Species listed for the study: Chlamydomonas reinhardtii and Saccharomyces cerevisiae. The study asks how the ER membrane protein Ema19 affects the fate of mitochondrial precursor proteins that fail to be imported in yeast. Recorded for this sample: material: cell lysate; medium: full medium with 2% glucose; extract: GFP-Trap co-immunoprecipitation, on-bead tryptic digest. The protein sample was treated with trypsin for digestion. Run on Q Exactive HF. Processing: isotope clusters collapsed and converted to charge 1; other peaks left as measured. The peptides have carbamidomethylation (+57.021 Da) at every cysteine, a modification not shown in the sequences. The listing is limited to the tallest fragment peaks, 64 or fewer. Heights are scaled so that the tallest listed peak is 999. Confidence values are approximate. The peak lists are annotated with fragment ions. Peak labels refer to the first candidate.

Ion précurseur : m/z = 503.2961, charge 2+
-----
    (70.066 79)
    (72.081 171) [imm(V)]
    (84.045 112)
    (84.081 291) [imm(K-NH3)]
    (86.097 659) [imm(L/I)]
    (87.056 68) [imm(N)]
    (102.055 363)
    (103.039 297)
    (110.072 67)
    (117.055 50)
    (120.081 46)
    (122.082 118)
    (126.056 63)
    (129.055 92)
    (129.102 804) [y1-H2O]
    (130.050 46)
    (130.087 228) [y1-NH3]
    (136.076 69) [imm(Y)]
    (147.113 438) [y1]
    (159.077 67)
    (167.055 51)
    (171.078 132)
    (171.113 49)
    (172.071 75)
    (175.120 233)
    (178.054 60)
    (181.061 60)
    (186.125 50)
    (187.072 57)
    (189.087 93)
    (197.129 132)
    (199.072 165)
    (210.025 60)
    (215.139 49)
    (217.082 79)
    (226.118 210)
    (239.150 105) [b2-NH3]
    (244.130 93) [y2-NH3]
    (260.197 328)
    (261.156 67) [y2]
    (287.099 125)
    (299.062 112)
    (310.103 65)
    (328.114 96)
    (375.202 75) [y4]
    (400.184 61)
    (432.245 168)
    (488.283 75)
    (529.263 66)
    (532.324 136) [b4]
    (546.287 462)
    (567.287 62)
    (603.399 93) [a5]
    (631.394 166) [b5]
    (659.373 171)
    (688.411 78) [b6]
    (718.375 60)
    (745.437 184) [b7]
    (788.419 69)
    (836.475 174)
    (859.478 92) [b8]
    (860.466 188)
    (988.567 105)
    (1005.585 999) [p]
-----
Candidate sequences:
* VRYLVGGNK, 99%
Modified residues: none
Calculated mass: 1004.5767 Da
Precursor error: +0.9 ppm
Matched intensity: 47%
Cleavages seen: 5 of 8
Stretches of unproven order: V1-L4